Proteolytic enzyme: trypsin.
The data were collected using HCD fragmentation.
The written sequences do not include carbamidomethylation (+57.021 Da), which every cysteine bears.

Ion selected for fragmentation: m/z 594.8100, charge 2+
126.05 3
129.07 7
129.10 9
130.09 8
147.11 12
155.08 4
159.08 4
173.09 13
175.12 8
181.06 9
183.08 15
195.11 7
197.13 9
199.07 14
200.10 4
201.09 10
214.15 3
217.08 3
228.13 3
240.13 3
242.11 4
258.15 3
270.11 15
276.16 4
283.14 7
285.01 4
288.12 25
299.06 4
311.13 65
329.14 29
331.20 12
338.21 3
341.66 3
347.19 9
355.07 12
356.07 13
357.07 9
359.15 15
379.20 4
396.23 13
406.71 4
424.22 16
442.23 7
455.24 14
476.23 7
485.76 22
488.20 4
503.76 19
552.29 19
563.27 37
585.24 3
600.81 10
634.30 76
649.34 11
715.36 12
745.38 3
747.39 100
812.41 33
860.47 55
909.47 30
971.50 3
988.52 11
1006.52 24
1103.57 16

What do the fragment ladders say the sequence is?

With m/z 594.8100 and charge 2+, the precursor has a neutral mass of 1187.605 Da.

y series, read from the C-terminus, starting from water plus a proton (19.018):
y1 147.11: +128.09 = K
y2 276.16: +129.05 = E
y3 347.19: +71.03 = A
y4 476.23: +129.04 = E
y5 563.27: +87.04 = S
y6 634.30: +71.03 = A
y7 747.39: +113.09 = L/I
y8 860.47: +113.08 = L/I
y9 988.52: +128.05 = Q
Mass difference, last y ion to MH+: 200.09 = a gap that may be A + E (this step gives no order)

b series, read from the N-terminus, beginning at a proton (1.007):
b2 201.09: +200.08 = a gap that may be A + E (this step gives no order)
b3 329.14: +128.05 = Q
b4 442.23: +113.09 = L/I

Result: [200.08 Da]QLLASEAEK, incomplete where a mass is shown. Any L could be I.

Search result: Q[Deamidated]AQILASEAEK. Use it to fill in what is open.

200.08 = Q[Deamidated]A (calculated 200.080)
Calculated mass 1187.603 Da; observed 1187.605 Da.

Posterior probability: 99%
Interpreted peaks: 129.10 [y1-H2O] | 130.09 [y1-NH3] | 147.11 [y1] | 159.08 [int. AS] | 173.09 [a2] | 183.08 [b2-H2O] | 199.07 [int. SE-H2O] | 200.10 [int. AQ] | 201.09 [b2] | 217.08 [int. SE] | 258.15 [y2-H2O] | 270.11 [int. ASE-H2O] | 276.16 [y2] | 288.12 [int. ASE] | 311.13 [b3-H2O] | 329.14 [b3] | 347.19 [y3] | 359.15 [int. ASEA] | 424.22 [b4-H2O] | 442.23 [b4] | 476.23 [y4] | 485.76 [y9-H2O 2+] | 563.27 [y5] | 634.30 [y6] | 747.39 [y7] | 860.47 [y8] | 971.50 [y9-NH3] | 988.52 [y9]